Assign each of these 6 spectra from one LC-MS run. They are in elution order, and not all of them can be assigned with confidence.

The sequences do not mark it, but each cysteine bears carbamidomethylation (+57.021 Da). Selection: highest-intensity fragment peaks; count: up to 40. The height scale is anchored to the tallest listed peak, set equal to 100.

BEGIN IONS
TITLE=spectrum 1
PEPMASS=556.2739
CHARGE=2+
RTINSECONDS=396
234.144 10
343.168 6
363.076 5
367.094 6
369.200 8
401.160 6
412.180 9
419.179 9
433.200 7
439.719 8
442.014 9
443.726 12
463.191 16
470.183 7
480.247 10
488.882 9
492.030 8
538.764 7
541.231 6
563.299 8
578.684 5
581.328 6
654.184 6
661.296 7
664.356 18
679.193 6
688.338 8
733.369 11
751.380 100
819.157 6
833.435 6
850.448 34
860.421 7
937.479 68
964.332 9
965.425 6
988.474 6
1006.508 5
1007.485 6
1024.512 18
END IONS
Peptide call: SSSVSTETVSK
Conf.: confident
Modified residues: none
Formula: C44H78N12O21
Monoisotopic mass: 1110.5404 Da
Cleavages seen: 6 of 10
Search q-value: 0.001
Source protein: Required for meiotic nuclear division 1 homolog (RMND1, F1MS81)
Residues: 129-139
Cleavage: one end was not made by the enzyme
Order not fixed by the main ion series: S5-T6, E7-V9, S10-K11
Fragment ions: {"y2": 234.144, "y5": 563.299, "y7-H2O": 733.369, "y7": 751.380, "y8": 850.448, "y9": 937.479, "y10-H2O": 1006.508, "y10-NH3": 1007.485, "y10": 1024.512}

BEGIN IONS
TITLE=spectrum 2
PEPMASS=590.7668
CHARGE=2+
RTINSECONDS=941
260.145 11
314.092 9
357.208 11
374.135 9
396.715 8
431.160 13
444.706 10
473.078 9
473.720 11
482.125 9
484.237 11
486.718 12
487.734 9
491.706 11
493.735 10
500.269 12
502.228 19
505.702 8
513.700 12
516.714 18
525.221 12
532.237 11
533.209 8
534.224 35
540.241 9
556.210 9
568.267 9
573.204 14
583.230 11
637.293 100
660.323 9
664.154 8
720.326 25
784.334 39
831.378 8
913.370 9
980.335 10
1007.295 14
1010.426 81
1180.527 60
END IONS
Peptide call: IGPEM(ox)PTM(diox)TR
Conf.: probable
Modified residues: oxidation on M5 and dioxidation on M8
Formula: C47H81N13O18S2
Monoisotopic mass: 1179.5264 Da
Cleavages seen: 6 of 9
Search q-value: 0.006
Order not fixed by the main ion series: T7-R10
Fragment ions: {"PEM(ox) internal": 374.135, "GPEM(ox) internal": 431.160, "y9-CH4SO++": 502.228, "y9-H2O++": 525.221, "y9++": 534.224, "y4": 540.241, "y5": 637.293, "y6-CH4SO": 720.326, "y6": 784.334, "y7": 913.370, "y8": 1010.426, "prec": 1180.527}

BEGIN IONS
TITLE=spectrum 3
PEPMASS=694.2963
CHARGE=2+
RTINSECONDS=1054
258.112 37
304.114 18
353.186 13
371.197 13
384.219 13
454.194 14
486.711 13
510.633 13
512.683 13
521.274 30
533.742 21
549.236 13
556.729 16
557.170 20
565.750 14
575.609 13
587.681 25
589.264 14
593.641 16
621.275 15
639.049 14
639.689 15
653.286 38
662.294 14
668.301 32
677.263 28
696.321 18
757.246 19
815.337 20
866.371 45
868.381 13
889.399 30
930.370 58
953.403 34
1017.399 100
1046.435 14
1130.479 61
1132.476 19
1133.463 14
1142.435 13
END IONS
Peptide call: EQLSDMM(diox)M(ox)LNK
Conf.: possible
Alternatives: EQLSDM(ox)MM(diox)LNK (unlikely); EQLSDM(ox)M(diox)MLNK (unlikely)
Source protein: Ras GTPase-activating-like protein IQGAP1 (IQGAP1, A0A3Q1MIB0)
Residues: 943-953
Fragment ions for the first candidate: {"b2": 258.112, "b3-H2O": 353.186, "b3": 371.197, "y4": 521.274, "y9++": 565.750, "y10-NH3++": 621.275, "prec-CH4SO++": 662.294, "y6": 815.337, "y7-CH4SO": 866.371, "y7": 930.370, "y8-CH4SO": 953.403, "y8": 1017.399, "y9": 1130.479}

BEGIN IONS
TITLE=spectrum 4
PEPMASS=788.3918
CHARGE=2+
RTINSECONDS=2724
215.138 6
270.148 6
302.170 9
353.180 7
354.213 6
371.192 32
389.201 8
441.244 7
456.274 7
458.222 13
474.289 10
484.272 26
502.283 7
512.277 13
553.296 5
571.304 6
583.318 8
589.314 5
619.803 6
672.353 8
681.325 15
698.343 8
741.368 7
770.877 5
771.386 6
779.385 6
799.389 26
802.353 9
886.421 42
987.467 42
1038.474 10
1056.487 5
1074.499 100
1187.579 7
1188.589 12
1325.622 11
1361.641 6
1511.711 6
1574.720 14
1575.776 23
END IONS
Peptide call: TLSSISTSTDAASVVH
Conf.: confident
Modified residues: none
Formula: C65H110N18O27
Monoisotopic mass: 1574.7788 Da
Cleavages seen: 12 of 15
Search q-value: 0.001
Cleavage: one end was not made by the enzyme
Order not fixed by the main ion series: T1-L2, V14-H16
Fragment ions: {"b2": 215.138, "b3": 302.170, "y3": 354.213, "b4-H2O": 371.192, "b4": 389.201, "y4": 441.244, "a5": 474.289, "b5-H2O": 484.272, "b5": 502.283, "y5": 512.277, "b6-H2O": 571.304, "y6": 583.318, "b6": 589.314, "b7-H2O": 672.353, "y14++": 681.325, "y7": 698.343, "prec-H2O++": 779.385, "y8": 799.389, "y9": 886.421, "y10": 987.467, "y11-H2O": 1056.487, "y11": 1074.499, "y12": 1187.579, "y14": 1361.641, "prec": 1575.776}

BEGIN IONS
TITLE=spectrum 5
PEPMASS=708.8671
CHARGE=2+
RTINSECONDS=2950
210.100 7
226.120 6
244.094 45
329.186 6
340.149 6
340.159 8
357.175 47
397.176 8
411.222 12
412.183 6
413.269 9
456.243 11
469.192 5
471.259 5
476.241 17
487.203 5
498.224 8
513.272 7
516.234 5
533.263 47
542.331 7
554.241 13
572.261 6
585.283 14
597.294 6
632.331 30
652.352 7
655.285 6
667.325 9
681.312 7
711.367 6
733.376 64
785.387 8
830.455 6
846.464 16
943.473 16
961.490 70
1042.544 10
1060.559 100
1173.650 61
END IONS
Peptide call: DQIVDLTVGNNKT
Conf.: confident
Modified residues: none
Formula: C59H101N17O23
Monoisotopic mass: 1415.7256 Da
Cleavages seen: 8 of 12
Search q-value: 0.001
Source protein: Keratin, type I cytoskeletal 9 (KRT9, P35527)
Residues: 213-225
Cleavage: one end was not made by the enzyme
Order not fixed by the main ion series: D1-Q2, N10-T13
Fragment ions: {"b2": 244.094, "a3": 329.186, "b3-NH3": 340.149, "b3": 357.175, "b4": 456.243, "y4": 476.241, "y5-NH3": 516.234, "y5": 533.263, "b5-NH3": 554.241, "y6": 632.331, "b6-NH3": 667.325, "y7": 733.376, "y8": 846.464, "y9-H2O": 943.473, "y9": 961.490, "y10-H2O": 1042.544, "y10": 1060.559, "y11": 1173.650}

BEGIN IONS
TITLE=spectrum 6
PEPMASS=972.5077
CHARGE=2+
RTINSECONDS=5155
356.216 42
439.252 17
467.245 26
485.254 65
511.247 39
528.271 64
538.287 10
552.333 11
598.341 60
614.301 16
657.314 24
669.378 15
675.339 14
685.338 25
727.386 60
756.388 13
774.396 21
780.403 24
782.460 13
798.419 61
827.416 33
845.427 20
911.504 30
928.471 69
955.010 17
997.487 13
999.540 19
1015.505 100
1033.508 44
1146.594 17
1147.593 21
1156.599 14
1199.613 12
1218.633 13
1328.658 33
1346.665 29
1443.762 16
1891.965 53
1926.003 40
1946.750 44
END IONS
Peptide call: ELLELEALSTAVESTGT(-h2o)AK
Conf.: unlikely
Alternatives: ELLELEALSTAVEST(-h2o)GTAK (unlikely); ELLELEALSTAVE(-h2o)STGTAK (unlikely); ELLELEALSTAVES(-h2o)TGTAK (unlikely)
Fragment ions for the first candidate: {"b3": 356.216, "b4-H2O": 467.245, "b4": 485.254, "y6-H2O": 528.271, "b5": 598.341, "y7-H2O": 657.314, "b6": 727.386, "y8-H2O": 756.388, "y8": 774.396, "b7-H2O": 780.403, "b7": 798.419, "y9-H2O": 827.416, "y9": 845.427, "b8": 911.504, "y10-H2O": 928.471, "y11-H2O": 1015.505, "y11": 1033.508, "y12": 1146.594, "y12 M+1": 1147.593, "y13-H2O": 1199.613, "y14-H2O": 1328.658, "y14": 1346.665}

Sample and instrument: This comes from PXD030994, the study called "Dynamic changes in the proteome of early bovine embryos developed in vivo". This sample is of Bos taurus origin. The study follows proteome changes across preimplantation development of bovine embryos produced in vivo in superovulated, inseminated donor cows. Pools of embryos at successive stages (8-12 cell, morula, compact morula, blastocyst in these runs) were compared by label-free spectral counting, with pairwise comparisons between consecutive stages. Sample details: strain: Holstein (donor dams); material: pooled embryos; setting: developed in vivo; time: 8-12 cell stage. Digestion protease: trypsin. The measurements were made on timsTOF Pro.